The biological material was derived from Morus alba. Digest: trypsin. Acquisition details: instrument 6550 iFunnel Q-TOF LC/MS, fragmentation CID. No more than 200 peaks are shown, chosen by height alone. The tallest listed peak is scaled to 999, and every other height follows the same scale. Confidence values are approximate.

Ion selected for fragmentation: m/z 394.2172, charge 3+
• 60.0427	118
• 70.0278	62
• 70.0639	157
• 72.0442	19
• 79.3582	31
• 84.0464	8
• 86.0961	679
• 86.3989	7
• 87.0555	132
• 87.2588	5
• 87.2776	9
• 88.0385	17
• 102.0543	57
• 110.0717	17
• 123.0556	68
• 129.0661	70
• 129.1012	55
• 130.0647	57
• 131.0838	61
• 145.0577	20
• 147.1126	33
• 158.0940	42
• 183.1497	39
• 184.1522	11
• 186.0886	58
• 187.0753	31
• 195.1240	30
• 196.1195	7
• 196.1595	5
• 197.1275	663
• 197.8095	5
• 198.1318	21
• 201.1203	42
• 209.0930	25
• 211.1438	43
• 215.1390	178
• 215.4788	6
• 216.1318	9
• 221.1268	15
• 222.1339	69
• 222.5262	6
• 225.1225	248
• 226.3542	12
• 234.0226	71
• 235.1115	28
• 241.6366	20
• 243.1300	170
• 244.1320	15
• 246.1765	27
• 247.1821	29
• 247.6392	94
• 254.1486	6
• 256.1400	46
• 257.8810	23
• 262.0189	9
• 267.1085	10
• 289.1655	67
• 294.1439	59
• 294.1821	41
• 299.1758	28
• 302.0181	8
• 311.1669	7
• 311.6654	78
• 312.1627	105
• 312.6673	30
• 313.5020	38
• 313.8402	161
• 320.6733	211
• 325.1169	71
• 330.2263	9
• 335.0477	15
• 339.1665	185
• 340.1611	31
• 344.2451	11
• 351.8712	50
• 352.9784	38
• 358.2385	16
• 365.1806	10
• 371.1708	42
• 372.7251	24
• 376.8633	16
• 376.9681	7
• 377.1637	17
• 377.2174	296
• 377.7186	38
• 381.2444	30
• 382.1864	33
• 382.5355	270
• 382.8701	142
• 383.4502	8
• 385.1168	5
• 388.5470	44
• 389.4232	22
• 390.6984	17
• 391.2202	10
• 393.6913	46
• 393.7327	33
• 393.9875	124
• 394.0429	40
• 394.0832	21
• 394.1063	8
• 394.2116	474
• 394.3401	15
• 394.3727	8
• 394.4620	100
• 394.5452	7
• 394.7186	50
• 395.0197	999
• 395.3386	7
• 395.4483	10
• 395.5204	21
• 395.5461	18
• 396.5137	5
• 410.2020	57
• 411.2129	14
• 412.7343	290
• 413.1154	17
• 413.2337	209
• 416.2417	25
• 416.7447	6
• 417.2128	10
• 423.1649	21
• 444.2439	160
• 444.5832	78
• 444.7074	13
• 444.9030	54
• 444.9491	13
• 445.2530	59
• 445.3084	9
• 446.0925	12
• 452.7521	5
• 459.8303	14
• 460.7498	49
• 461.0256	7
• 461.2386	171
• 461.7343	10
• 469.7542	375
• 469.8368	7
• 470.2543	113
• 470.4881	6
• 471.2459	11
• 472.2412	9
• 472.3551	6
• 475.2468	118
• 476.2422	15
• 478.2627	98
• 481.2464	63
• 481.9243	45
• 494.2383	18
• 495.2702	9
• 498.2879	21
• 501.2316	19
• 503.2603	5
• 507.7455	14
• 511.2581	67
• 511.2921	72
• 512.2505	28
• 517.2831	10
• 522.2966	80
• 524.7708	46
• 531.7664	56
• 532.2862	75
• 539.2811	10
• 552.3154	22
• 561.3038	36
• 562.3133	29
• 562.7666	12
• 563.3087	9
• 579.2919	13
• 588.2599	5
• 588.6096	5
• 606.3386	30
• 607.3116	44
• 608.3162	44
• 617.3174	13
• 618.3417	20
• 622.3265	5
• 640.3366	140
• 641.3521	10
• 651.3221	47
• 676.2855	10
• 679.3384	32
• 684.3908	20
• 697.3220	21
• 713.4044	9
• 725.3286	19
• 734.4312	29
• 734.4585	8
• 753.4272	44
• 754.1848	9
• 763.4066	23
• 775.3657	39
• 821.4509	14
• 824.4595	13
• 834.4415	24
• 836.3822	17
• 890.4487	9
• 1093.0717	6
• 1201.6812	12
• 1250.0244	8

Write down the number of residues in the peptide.
Length: 10 residues.

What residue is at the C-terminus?
Lysine (K)

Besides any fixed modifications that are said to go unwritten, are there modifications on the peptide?
No, nothing to report.

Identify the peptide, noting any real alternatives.
EINALEQHVK
How sure: secure

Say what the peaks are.
| m/z | ion |
|---|---|
| 86.0961 | imm L/I |
| 87.0555 | imm N |
| 102.0543 | a1 |
| 110.0717 | imm H |
| 129.1012 | y1-H2O |
| 147.1126 | y1 |
| 186.0886 | int. NA |
| 215.1390 | a2 |
| 225.1225 | b2-H2O |
| 243.1300 | b2 |
| 244.1320 | b2 iso1 |
| 246.1765 | y2 |
| 247.6392 | y4-NH3++ |
| 311.6654 | y5-H2O++ |
| 312.1627 | y5-NH3++ |
| 312.6673 | y5-NH3++ iso1 |
| 320.6733 | y5++ |
| 339.1665 | b3-H2O |
| 377.2174 | y6++ |
| 377.7186 | y6++ iso1 |
| 388.5470 | precursor-NH3+++ |
| 394.2116 | precursor+++ |
| 410.2020 | b4-H2O |
| 412.7343 | y7++ |
| 413.2337 | y7++ iso1 |
| 460.7498 | y8-H2O++ |
| 461.2386 | y8-NH3++ |
| 469.7542 | y8++ |
| 470.2543 | y8++ iso1 |
| 511.2921 | y4 |
| 517.2831 | y9-H2O++ |
| 622.3265 | y5-H2O |
| 640.3366 | y5 |
| 753.4272 | y6 |
| 824.4595 | y7 |

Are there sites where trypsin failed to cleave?
No, none.

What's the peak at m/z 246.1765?
m/z 246.1765 is due to y2, that is, the last 2 residues (VK), charge 1+.

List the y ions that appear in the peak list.
y1, y2, y4, y5, y6, y7 and y8.

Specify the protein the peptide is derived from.
UDP-arabinopyranose mutase (L484_007366, W9QXM6, Morus notabilis), residues 117 to 126.